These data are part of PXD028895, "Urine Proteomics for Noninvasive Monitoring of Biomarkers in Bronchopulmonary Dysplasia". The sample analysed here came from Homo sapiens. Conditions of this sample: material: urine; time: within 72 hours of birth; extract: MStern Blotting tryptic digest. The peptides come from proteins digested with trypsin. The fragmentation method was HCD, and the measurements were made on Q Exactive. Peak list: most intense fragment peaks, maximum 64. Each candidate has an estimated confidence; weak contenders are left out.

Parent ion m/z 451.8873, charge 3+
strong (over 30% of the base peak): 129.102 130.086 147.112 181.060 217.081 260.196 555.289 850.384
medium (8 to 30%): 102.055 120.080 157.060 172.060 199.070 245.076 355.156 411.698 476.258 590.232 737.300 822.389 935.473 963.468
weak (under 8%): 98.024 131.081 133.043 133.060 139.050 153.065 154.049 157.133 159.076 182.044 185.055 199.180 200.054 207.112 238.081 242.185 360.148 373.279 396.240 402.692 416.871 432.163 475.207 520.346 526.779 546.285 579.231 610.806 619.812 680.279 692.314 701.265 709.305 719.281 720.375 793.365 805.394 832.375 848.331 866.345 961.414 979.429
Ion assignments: 102.06 -> imm E, 120.08 -> imm F, 129.10 -> y1-H2O, 130.09 -> y1-NH3, 131.08 -> int GT-CO, 133.04 -> imm C(cam), 147.11 -> y1, 159.08 -> int GT, 217.08 -> a2, 242.19 -> y2-H2O, 245.08 -> b2, 260.20 -> y2, 373.28 -> y3, 396.24 -> y6^2, 432.16 -> int C[Carbamidomethyl]RD, 475.21 -> int GTC[Carbamidomethyl]R, 476.26 -> y7^2, 520.35 -> y4, 526.78 -> y8^2, 546.29 -> y9-H2O^2, 555.29 -> y9^2, 579.23 -> int C[Carbamidomethyl]RDF, 610.81 -> y10-H2O^2, 619.81 -> y10^2, 701.27 -> b6-H2O, 719.28 -> b6
Proposed sequence: DEGTC[Carbamidomethyl]RDFILK (very strong)
Theoretical neutral mass: 1352.6395 Da | Mass error: +0.5 ppm | Protein's organism: Homo sapiens | Neutral mass: 1352.640 Da | Order not fixed by the main ion series: none